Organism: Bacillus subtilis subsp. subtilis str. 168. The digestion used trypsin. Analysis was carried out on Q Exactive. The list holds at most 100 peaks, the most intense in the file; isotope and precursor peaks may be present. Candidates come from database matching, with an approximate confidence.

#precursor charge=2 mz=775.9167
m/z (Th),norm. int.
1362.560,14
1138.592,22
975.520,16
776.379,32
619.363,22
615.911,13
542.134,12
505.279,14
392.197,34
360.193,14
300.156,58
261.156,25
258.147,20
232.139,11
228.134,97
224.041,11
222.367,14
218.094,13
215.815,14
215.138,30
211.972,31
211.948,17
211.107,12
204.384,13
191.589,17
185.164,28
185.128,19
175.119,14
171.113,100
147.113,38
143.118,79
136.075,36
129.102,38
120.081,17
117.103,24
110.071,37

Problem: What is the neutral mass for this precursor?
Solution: With 1.00728 as the proton mass, (m/z − 1.00728) × 2 = 1549.819 Da.

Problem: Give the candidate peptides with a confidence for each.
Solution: {"GLELYSNGVLIMNK": "99%"}

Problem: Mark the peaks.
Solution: {"129.10": "y1-H2O", "136.08": "immonium Y", "143.12": "a2", "147.11": "y1", "171.11": "b2", "261.16": "y2", "300.16": "b3", "392.20": "y3", "505.28": "y4", "1138.59": "y10"}

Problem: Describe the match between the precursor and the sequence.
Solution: Since the calculated m/z is 775.9160, the error works out to +0.9 ppm.

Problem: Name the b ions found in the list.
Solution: b2 and b3.

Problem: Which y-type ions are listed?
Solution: y1, y2, y3, y4 and y10.